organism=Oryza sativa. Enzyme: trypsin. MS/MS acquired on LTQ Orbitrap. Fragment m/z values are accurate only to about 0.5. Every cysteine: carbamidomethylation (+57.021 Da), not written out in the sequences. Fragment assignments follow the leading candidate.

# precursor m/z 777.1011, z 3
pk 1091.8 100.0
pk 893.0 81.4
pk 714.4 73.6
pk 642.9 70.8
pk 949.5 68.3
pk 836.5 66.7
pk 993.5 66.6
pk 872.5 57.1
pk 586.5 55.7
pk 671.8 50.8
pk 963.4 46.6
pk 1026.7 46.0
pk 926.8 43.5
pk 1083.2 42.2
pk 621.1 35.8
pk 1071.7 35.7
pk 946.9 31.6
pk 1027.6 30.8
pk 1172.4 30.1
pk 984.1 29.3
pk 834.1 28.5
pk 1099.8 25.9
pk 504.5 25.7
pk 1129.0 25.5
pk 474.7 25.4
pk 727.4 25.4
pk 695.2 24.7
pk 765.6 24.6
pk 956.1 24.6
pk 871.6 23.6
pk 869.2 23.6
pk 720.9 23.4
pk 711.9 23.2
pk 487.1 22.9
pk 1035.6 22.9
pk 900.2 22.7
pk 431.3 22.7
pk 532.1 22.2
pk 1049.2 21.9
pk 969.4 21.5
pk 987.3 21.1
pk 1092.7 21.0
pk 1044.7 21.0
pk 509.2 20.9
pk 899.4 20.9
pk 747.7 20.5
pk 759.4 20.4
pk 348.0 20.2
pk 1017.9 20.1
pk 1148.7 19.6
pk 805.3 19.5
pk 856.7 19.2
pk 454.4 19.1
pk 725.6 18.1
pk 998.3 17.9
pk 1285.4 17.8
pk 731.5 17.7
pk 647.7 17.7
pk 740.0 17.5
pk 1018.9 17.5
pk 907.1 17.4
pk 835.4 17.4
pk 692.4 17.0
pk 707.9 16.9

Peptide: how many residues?
23 residues in total.

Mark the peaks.
y4 = 431.3, y7 +GLL = 714.4, y8 +W = 900.2, y9 +S = 987.3, y18(2+) = 899.4, y19(2+) +I = 956.1, b3 +LYA = 348.0, b5 +AI = 532.1, b8 +CAA = 834.1, b12 = 1172.4, b12(2+) = 586.5, b13 +L = 1285.4, b13(2+) = 642.9, b14(2+) +G = 671.8, b21(2+) = 1035.6, b22(2+) +L = 1091.8, y9-H2O = 969.4, b22-H2O(2+) = 1083.2, y21(2+) or b21-H2O(2+) = 1026.7

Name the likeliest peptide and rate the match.
LYAAICAAPAVALGSWGLLNGLK (prob. 0.99)